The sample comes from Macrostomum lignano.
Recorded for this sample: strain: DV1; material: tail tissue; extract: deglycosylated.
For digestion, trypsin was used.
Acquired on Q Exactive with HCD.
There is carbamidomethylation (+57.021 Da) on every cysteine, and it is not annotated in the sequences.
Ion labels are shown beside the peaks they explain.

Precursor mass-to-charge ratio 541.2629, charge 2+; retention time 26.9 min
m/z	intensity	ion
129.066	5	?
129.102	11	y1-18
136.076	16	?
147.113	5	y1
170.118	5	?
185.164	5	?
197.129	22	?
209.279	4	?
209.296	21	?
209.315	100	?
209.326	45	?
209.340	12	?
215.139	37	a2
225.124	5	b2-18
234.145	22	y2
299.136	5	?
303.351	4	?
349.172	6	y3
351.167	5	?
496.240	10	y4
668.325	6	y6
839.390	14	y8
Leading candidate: EIGNATFDSK [99%]
Modifications: none | Precursor error: +2.3 ppm | Share of listed intensity explained: 32% | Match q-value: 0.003 | Neutral mass: 1080.511 Da | Order not shown by the fragments: E1-I2, G3-N4, A5-T6